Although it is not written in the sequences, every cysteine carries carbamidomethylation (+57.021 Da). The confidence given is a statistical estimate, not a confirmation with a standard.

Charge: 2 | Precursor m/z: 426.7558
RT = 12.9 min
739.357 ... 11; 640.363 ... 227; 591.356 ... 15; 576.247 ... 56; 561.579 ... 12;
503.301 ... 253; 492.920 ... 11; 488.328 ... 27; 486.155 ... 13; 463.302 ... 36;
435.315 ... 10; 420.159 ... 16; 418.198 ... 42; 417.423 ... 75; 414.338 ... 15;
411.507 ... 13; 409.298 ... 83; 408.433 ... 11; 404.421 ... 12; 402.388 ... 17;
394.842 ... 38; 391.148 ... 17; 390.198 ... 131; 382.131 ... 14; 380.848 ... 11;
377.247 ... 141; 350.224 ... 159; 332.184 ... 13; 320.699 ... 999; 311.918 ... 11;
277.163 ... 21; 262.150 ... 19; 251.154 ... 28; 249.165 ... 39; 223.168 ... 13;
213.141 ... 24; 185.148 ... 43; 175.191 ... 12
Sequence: VLHIQSR 99%
Modified residues: none | Monoisotopic mass: 851.4977 Da | Precursor mass error: -0.8 ppm | Explained intensity: 31% | Protein match: FMN-dependent NADH:quinone oxidoreductase (azoR, Q932K5) | Protein's organism: Staphylococcus aureus
Labelled peaks:
ion	m/z
y_2	262.150
b_3	350.224
y_3	390.198
b_4	463.302
y_4	503.301
b_5	591.356
y_5	640.363

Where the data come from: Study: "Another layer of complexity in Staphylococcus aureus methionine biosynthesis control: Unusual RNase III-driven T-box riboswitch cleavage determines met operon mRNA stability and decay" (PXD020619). The sample under study is from Staphylococcus aureus subsp. aureus str. Newman. Proteins were subjected to digestion with trypsin. The data were collected using CID fragmentation.